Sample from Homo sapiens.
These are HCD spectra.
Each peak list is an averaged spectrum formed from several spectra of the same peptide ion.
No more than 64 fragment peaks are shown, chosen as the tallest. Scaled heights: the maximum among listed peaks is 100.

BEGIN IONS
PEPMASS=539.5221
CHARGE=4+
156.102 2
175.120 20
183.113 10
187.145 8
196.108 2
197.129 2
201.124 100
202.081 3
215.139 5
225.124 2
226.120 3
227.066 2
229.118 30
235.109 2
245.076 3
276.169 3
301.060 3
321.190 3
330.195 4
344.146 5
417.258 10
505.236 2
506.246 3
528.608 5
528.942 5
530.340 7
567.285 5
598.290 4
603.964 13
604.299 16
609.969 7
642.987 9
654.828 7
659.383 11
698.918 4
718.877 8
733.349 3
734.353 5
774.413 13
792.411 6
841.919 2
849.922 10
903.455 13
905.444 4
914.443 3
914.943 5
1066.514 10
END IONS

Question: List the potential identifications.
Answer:
1) DLVEDFKNKYEDEINKR, 99%

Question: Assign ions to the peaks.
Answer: y1 at 175.120, y3 at 417.258, y4 at 530.340, y5 at 659.383, y5^2 at 330.195, y6 at 774.413, y7 at 903.455, y8 at 1066.514, y10^2 at 654.828, y11^2 at 718.877, y12^2 at 792.411, y12^3 at 528.608, y13^2 at 849.922, y14^2 at 914.443, y14^3 at 609.969, y15^3 at 642.987, b2 at 229.118, y5-H2O^2 at 321.190, y14-H2O^2 at 905.444, a2 at 201.124, int. ED-H2O at 227.066, int. ED at 245.076, int. FK at 276.169, int. VED at 344.146, int. DFKN at 505.236, y12^3 13C at 528.942, y14^2 13C at 914.943

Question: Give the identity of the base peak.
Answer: The signal at m/z 201.124 corresponds to a2, namely the first 2 residues (DL), charge 1+, minus CO.

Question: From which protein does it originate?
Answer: Keratin, type II cytoskeletal 5 (KRT5, P13647), residues 249 to 265 (shared; other genes: 1).

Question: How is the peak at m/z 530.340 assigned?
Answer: You are looking at y4 at m/z 530.340, which corresponds to the last 4 residues (INKR), charge 1+.